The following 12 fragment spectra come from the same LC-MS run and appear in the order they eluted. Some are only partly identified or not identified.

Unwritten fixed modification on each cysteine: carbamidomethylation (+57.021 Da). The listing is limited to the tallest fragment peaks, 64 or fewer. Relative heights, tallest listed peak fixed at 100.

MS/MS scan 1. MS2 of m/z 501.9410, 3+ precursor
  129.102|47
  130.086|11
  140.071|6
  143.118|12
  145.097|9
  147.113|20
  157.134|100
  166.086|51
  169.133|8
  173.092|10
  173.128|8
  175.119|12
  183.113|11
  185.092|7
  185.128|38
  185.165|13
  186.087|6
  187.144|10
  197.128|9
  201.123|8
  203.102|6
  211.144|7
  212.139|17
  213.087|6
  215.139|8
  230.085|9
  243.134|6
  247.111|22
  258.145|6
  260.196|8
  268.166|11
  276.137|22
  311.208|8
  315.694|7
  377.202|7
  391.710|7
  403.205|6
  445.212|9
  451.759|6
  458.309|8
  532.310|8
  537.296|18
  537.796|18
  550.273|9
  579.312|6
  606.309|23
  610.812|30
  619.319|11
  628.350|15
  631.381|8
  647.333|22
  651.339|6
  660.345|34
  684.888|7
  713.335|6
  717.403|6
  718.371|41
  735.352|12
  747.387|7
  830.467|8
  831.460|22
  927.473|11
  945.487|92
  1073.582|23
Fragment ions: 129.102 = y1-H2O, 130.086 = y1-NH3, 147.113 = y1, 315.694 = y6++, 537.296 = y10++, 537.796 = y10++ isotope, 830.467 = y8, 927.473 = y9-H2O, 945.487 = y9, 1073.582 = y10
Peptide matches:
1. QSLTKDEAEAIIGK picked at isotope +1 - 65%
Measured neutral mass: 1502.801 Da (M+1 peak)

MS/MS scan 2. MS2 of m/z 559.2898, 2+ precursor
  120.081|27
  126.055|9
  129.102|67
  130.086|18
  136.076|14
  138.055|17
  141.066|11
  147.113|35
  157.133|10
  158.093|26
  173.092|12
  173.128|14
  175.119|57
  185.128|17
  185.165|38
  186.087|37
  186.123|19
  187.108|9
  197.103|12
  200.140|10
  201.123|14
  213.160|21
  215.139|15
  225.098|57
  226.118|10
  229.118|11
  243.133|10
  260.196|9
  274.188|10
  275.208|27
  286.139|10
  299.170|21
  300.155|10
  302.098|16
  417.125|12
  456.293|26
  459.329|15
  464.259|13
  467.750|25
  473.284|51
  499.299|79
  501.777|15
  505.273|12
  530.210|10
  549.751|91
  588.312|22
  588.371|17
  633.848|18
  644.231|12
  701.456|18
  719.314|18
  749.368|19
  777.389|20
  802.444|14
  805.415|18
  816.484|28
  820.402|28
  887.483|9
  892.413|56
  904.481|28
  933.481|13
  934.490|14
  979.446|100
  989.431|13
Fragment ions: none
Peptide matches: no confident match
Measured neutral mass: 1116.565 Da

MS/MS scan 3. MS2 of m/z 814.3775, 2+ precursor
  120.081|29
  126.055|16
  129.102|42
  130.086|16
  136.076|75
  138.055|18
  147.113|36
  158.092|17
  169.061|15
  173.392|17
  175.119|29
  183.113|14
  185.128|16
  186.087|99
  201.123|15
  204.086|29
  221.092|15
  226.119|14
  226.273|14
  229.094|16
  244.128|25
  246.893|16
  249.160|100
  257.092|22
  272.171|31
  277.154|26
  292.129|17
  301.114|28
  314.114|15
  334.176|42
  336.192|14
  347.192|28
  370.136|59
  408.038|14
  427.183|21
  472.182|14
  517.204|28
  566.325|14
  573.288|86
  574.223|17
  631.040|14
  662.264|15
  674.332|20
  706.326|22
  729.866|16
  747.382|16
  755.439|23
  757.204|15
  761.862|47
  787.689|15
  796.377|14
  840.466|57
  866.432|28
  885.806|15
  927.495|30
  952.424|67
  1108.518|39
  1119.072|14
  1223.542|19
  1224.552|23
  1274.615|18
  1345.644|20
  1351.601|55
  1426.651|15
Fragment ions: none
Peptide matches: not identified
Measured neutral mass: 1626.740 Da

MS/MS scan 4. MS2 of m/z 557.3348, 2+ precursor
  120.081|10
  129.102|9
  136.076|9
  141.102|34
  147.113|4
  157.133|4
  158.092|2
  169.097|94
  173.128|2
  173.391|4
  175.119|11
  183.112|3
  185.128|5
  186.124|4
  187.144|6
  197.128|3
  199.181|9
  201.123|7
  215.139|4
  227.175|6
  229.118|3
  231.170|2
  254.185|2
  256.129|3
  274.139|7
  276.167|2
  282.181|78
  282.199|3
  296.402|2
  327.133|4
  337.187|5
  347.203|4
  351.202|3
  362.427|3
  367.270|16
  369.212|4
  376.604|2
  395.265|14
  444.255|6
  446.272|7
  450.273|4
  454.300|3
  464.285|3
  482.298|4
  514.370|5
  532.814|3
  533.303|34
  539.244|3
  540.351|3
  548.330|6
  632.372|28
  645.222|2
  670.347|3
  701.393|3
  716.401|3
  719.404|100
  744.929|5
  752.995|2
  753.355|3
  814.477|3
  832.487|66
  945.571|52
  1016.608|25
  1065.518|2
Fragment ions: 141.102 = a2, 157.133 = internal AL-CO, 158.092 = y1-NH3, 169.097 = b2, 173.128 = internal LS-CO, 175.119 = y1, 183.112 = internal LS-H2O, 185.128 = internal AL, 199.181 = internal LL-CO, 201.123 = internal LS, 227.175 = internal LL, 254.185 = a3, 256.129 = internal SVS-H2O, 274.139 = internal SVS, 276.167 = y2, 282.181 = b3, 347.203 = y3, 351.202 = y7-H2O++, 367.270 = a4, 395.265 = b4, 446.272 = y4, 454.300 = a5, 464.285 = b5-H2O, 482.298 = b5, 533.303 = y5, 548.330 = p-H2O++, 632.372 = y6, 701.393 = y7-H2O, 719.404 = y7, 814.477 = y8-H2O, 832.487 = y8, 945.571 = y9, 1016.608 = y10
Peptide matches:
1. PALLSVSVATR - 99%
PTMs: none
Elemental formula: C49H88N14O15
Matched intensity: 84%
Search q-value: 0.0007
Measured neutral mass: 1112.655 Da

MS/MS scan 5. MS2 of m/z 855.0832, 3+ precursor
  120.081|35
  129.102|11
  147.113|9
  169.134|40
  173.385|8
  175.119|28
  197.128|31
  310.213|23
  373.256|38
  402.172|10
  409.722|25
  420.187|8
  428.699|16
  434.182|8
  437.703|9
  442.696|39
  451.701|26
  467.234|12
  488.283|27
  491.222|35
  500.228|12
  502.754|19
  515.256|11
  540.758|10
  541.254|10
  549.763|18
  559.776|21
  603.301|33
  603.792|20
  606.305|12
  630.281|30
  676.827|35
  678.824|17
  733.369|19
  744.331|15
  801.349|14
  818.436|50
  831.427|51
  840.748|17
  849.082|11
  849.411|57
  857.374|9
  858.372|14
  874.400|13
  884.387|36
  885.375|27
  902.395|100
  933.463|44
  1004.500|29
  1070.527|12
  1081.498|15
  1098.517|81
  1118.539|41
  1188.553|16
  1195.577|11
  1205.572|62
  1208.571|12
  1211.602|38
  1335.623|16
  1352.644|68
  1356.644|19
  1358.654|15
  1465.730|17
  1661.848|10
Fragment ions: none
Peptide matches: not identified
Measured neutral mass: 2562.228 Da

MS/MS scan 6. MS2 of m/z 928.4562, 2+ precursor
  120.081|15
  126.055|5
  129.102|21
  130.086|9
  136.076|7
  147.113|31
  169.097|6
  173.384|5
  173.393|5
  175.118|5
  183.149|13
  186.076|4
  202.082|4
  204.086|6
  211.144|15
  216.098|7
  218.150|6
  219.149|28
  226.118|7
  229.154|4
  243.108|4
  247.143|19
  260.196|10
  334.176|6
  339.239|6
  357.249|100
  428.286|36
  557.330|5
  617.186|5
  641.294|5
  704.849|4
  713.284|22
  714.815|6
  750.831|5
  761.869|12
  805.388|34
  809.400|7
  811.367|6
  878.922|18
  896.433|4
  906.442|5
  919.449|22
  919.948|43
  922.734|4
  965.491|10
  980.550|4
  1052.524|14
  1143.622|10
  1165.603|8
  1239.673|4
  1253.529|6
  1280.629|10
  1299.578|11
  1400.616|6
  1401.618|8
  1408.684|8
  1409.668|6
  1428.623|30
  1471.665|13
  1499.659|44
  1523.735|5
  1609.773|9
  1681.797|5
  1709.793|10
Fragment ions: 120.081 = imm F, 129.102 = y1-H2O, 130.086 = y1-NH3, 147.113 = y1, 169.097 = internal AP, 183.149 = internal PL-CO, 202.082 = internal SN, 211.144 = internal PL, 219.149 = a2, 243.108 = internal NGA, 247.143 = b2, 260.196 = y2, 334.176 = b3, 339.239 = y3-H2O, 357.249 = y3, 428.286 = y4, 557.330 = y5, 704.849 = y14++, 761.869 = y15++, 805.388 = y16++, 809.400 = y7, 878.922 = y17++, 919.449 = p-H2O++, 919.948 = p-NH3++, 965.491 = y9, 1052.524 = y10, 1165.603 = y11, 1280.629 = y12, 1299.578 = b13, 1408.684 = y14, 1428.623 = b14, 1471.665 = a15, 1499.659 = b15, 1609.773 = y16, 1681.797 = a17, 1709.793 = b17
Peptide matches:
1. VFSNGADLSGVTEEAPLK + a sodium ion in place of a proton (+21.982 Da) (site open) - 90%
Measured neutral mass: 1854.898 Da

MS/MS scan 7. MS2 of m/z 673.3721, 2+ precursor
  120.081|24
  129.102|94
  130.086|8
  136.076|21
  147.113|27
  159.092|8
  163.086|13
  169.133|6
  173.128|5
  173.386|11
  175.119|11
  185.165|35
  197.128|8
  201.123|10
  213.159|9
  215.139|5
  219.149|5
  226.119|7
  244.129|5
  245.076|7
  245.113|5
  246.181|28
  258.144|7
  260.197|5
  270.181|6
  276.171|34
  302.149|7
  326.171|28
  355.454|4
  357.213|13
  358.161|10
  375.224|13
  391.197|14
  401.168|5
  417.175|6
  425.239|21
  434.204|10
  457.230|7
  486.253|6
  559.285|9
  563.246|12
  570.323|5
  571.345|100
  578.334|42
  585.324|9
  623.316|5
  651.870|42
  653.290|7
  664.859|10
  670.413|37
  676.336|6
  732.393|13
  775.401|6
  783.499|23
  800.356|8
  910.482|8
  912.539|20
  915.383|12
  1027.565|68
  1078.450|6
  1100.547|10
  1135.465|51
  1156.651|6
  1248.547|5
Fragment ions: 120.081 = imm F, 129.102 = y1-H2O, 130.086 = y1-NH3, 147.113 = y1, 163.086 = a1, 169.133 = internal VP-CO, 185.165 = internal IV-CO, 197.128 = internal VP, 213.159 = internal IV, 244.129 = internal KD, 245.076 = internal DE, 246.181 = y2, 302.149 = b2-NH3, 326.171 = internal PVE, 357.213 = y3-H2O, 358.161 = internal DEI, 375.224 = y3, 417.175 = b3-NH3, 425.239 = internal VPVE, 434.204 = b3, 457.230 = internal DEIV, 486.253 = internal KDEI, 563.246 = b4, 571.345 = y5, 578.334 = y10++, 664.859 = p-NH3++, 670.413 = y6, 676.336 = b5, 775.401 = b6, 783.499 = y7, 912.539 = y8, 1027.565 = y9
Peptide matches:
1. [+43.0058]-FKDEIVPVEVK - 90%
PTMs: carbamylation on the N-terminus
Elemental formula: C62H100N14O19
Matched intensity: 66%
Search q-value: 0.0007
Measured neutral mass: 1344.730 Da

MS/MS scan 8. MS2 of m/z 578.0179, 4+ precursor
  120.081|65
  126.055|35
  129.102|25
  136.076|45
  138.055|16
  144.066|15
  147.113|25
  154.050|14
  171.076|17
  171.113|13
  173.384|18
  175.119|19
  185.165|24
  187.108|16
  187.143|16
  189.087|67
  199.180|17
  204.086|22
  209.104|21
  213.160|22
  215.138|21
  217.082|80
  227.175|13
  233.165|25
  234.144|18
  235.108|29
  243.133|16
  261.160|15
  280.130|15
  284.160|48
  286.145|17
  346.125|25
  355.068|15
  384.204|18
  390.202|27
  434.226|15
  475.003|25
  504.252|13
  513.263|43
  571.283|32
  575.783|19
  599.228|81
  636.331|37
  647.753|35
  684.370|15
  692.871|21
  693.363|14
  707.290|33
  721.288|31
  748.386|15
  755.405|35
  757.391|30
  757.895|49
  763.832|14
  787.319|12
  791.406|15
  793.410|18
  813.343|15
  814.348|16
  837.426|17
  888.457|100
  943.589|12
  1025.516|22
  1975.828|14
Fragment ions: 120.081 = imm F, 129.102 = y1-H2O, 147.113 = y1, 209.104 = b2, 234.144 = y2, 286.145 = y5++, 434.226 = y4, 571.283 = y5, 599.228 = b11++, 647.753 = b12++, 684.370 = y6, 721.288 = b13++, 755.405 = y7, 813.343 = b15++
Peptide matches:
1. AHFSISNSAEDPFIAIHAESK plus a calcium ion in place of two protons (+37.947 Da), site not determined - 90%
Measured neutral mass: 2308.042 Da

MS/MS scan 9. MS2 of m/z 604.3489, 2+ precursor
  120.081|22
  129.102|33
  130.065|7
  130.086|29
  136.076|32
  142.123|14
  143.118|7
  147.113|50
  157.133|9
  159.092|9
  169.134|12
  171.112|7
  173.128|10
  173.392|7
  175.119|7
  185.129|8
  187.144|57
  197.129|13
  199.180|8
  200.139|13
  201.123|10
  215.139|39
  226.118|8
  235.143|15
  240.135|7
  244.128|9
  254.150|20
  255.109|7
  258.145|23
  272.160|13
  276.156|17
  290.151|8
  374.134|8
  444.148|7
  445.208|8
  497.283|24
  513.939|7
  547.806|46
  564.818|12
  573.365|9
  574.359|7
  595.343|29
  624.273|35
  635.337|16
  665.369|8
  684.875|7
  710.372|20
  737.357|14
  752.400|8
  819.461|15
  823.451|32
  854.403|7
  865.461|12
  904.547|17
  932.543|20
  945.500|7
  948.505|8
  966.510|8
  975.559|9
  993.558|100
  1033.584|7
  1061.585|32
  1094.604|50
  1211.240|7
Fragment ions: 129.102 = y1-H2O, 130.086 = y1-NH3, 143.118 = internal GL-CO, 147.113 = y1, 157.133 = internal LA-CO, 171.112 = internal GL, 185.129 = internal LA, 187.144 = a2, 197.129 = b2-H2O, 215.139 = b2, 254.150 = b3-H2O, 258.145 = y2-H2O, 272.160 = b3, 276.156 = y2, 497.283 = y9++, 547.806 = y10++, 573.365 = y5, 595.343 = p-H2O++, 635.337 = b6, 710.372 = y6, 819.461 = b8, 823.451 = y7, 904.547 = a9, 932.543 = b9, 993.558 = y9, 1033.584 = a10, 1061.585 = b10, 1094.604 = y10
Peptide matches:
1. LTGLLDLALEK, carrying a sodium ion in place of a proton (+21.982 Da) at an undetermined site - 90%
Measured neutral mass: 1206.683 Da

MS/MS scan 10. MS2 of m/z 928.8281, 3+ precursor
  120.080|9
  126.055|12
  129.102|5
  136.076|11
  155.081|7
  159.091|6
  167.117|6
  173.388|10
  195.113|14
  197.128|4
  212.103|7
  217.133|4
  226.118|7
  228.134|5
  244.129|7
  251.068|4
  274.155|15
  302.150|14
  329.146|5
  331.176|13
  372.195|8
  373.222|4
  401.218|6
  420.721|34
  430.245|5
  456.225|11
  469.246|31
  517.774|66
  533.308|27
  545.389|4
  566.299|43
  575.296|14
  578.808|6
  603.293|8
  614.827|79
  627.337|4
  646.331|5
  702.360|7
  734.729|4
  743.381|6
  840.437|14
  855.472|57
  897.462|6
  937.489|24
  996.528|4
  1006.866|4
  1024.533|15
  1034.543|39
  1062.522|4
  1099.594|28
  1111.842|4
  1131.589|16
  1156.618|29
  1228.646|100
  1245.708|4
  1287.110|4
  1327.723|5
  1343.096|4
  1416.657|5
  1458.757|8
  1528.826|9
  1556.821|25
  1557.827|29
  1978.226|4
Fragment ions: 120.080 = imm F, 136.076 = imm Y, 155.081 = internal PG, 167.117 = a2, 195.113 = b2, 197.128 = internal VP, 212.103 = internal GPG, 226.118 = internal PQ, 302.150 = internal PFG, 331.176 = b4-H2O, 372.195 = y7++, 401.218 = internal PGFV, 420.721 = y8++, 456.225 = internal PFGPG, 469.246 = y9++, 517.774 = y10++, 533.308 = b6, 566.299 = y11++, 603.293 = internal PFGPGF, 614.827 = y12++, 646.331 = y6, 743.381 = y7, 840.437 = y8, 855.472 = b9, 937.489 = y9, 1034.543 = y10, 1099.594 = b11, 1131.589 = y11, 1156.618 = b12, 1228.646 = y12, 1327.723 = y13, 1528.826 = a16, 1556.821 = b16, 1557.827 = b16 isotope
Peptide matches:
1. PPGPLAPPQPFGPGFVPPPPPPPYGPGR - 90%
PTMs: none
Elemental formula: C137H194N32O31
Matched intensity: 81%
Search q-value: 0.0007
Measured neutral mass: 2783.462 Da

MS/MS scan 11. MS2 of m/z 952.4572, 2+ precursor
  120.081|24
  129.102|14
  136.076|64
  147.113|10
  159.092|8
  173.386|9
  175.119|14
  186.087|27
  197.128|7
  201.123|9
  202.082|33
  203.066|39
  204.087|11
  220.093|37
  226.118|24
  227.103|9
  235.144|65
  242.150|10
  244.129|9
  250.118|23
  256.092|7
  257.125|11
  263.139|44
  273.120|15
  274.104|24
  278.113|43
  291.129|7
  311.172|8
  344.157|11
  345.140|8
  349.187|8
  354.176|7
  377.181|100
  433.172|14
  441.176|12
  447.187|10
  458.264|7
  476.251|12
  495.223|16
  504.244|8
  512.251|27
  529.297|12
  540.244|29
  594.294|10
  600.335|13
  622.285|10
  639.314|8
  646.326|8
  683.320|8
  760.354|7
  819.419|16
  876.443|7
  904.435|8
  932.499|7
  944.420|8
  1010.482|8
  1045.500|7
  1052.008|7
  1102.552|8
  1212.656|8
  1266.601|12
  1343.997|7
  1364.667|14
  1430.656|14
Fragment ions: 136.076 = imm Y, 159.092 = imm W, 186.087 = internal AN, 202.082 = y2-H2O, 203.066 = y2-NH3, 220.093 = y2, 235.144 = a2, 244.129 = internal KD, 250.118 = internal YN-CO, 257.125 = internal AAN, 263.139 = b2, 273.120 = y3-H2O, 274.104 = y3-NH3, 278.113 = internal YN, 291.129 = y3, 344.157 = y4-H2O, 345.140 = y4-NH3, 349.187 = a3, 377.181 = b3, 433.172 = internal VDW[+31.9898], 441.176 = internal YNY, 447.187 = internal DW[+31.9898]I, 458.264 = internal IKDT, 512.251 = a4, 540.244 = b4, 622.285 = b5-NH3, 639.314 = b5, 819.419 = y8, 932.499 = y9, 1364.667 = y12
Peptide matches:
1. VYNYVDW[+31.9898]IKDTIAANS - 85%
PTMs: dioxidation on W7
Elemental formula: C86H126N20O29
Matched intensity: 67%
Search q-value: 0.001
Measured neutral mass: 1902.900 Da

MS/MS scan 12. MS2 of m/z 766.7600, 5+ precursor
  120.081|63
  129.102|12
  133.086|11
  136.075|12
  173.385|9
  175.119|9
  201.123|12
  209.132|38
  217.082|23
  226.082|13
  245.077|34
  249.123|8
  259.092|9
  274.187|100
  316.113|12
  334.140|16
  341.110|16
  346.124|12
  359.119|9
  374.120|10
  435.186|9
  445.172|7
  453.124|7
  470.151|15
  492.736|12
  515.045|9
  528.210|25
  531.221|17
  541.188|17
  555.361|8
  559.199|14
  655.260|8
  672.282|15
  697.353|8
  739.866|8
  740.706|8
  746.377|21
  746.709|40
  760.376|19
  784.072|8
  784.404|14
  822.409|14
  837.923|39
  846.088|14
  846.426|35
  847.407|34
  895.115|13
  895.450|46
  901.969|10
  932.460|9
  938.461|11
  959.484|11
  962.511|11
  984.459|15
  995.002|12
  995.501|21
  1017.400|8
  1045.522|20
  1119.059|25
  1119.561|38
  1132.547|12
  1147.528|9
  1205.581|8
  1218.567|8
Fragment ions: 120.081 = imm F, 136.075 = imm Y, 175.119 = y1, 217.082 = internal TD, 226.082 = b2-H2O, 245.077 = internal DE, 249.123 = internal FT, 259.092 = internal EE, 274.187 = y2, 316.113 = internal DEA, 334.140 = internal FAD, 341.110 = b3-H2O, 346.124 = internal TDE, 359.119 = b3, 374.120 = internal DEE, 435.186 = internal FTAD, 470.151 = b4-H2O, 492.736 = y8++, 541.188 = b5-H2O, 559.199 = b5, 655.260 = b6-NH3, 672.282 = b6, 697.353 = y18+++, 739.866 = y12++, 746.377 = y19+++, 746.709 = y19+++ isotope, 760.376 = y6, 784.072 = y20+++, 784.404 = y20+++ isotope, 822.409 = y21+++, 837.923 = y14++, 846.088 = y22+++, 846.426 = y22+++ isotope, 847.407 = y7, 895.115 = y23+++, 895.450 = y23+++ isotope, 901.969 = y15++, 959.484 = y16++, 984.459 = y8, 995.002 = y17++, 995.501 = y17++ isotope, 1017.400 = b9, 1045.522 = y18++, 1119.059 = y19++, 1119.561 = y19++ isotope, 1147.528 = y9, 1218.567 = y10
Peptide matches:
1. ENDEALTDEEFADIFTADKPVLFAYHSYAHDVR picked at isotope +1 - 99%
PTMs: none
Elemental formula: C172H246N42O58
Matched intensity: 81%
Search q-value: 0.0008
Measured neutral mass: 3828.764 Da (M+1 peak)

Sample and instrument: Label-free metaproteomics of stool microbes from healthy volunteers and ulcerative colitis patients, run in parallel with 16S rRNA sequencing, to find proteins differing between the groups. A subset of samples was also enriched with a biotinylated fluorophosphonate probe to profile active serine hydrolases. Protein cleavage by trypsin. Precursors were fragmented using HCD; instrument: Orbitrap Fusion.